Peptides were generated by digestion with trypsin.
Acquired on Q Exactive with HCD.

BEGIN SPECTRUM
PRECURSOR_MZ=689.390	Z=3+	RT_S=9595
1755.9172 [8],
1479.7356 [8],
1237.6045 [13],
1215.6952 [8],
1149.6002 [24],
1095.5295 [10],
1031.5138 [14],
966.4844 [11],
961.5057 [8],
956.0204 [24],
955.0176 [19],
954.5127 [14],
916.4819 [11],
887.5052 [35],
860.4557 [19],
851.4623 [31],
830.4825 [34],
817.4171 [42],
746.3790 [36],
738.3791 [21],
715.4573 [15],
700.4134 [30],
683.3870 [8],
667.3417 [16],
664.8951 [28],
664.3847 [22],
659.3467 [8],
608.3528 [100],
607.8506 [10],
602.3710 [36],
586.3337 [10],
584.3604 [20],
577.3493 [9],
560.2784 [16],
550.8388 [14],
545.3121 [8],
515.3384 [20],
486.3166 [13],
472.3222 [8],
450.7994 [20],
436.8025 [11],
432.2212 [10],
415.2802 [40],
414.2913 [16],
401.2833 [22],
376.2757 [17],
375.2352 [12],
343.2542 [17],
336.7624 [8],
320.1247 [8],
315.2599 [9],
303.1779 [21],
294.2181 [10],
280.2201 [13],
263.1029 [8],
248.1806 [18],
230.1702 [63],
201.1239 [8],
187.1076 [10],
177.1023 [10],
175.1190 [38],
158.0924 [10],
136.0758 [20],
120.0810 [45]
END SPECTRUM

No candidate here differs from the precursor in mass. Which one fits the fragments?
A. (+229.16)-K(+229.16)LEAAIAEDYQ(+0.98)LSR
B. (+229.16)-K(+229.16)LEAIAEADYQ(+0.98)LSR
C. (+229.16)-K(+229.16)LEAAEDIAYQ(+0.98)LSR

(+229.16)-K(+229.16)LEAAEDIAYQ(+0.98)LSR (C).

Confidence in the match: 0.98
Fragment annotation: 136.08 imm. Y; 158.09 y1-NH3; 175.12 y1; 230.17 intact tag; 294.22 b1²⁺; 375.24 y3; 415.28 b3²⁺; 450.80 b4²⁺; 486.32 b5²⁺; 550.84 b6²⁺; 608.35 b7²⁺; 664.90 b8²⁺; 667.34 y5; 683.39 p-H2O³⁺; 700.41 b9²⁺; 738.38 y6; 851.46 y7; 966.48 y8; 1095.53 y9; 1215.70 b7; 1237.60 y11; 1479.74 y13